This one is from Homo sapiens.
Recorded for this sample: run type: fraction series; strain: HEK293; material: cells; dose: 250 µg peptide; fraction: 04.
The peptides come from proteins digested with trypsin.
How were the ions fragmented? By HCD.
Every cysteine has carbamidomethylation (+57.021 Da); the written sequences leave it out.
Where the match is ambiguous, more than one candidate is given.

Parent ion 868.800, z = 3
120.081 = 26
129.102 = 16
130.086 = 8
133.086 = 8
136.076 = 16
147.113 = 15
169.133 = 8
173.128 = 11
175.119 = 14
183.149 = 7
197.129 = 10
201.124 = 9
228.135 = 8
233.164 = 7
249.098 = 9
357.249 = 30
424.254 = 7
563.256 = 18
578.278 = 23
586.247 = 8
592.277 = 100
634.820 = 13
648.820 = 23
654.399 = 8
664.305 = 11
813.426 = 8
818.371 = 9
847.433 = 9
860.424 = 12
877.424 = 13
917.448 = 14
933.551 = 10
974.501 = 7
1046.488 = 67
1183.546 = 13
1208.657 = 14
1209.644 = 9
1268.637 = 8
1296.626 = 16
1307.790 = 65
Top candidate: RYQDTPGVEHIPVVQIDLSVPLK as its M+1 isotope (fairly confident, 90%)
Modified residues: none; Bonds covered: 10 of 22; Source protein: AP-3 complex subunit delta-1 (AP3D1, O14617); Residues: 692-714; Observed mass: 2603.378 Da (M+1 peak); Stretches of unproven order: R1-D4, P6-G7, P12-D17, L18-V20, P21-L22
Assignments: 147.113 = y1; 357.249 = y3; 1307.790 = y12; 654.399 = y12(2+); 563.256 = b4; 664.305 = b5; 818.371 = b7; 917.448 = b8; 1046.488 = b9; 1183.546 = b10; 592.277 = b10(2+); 1296.626 = b11; 648.820 = b11(2+); 974.501 = b17(2+); 129.102 = y1-H2O; 130.086 = y1-NH3; 1268.637 = a11; 169.133 = internal PV-CO; 173.128 = internal LS-CO; 197.129 = internal PV; 201.124 = internal LS; 228.135 = internal VQ; 424.254 = internal PVVQ; 136.076 = imm Y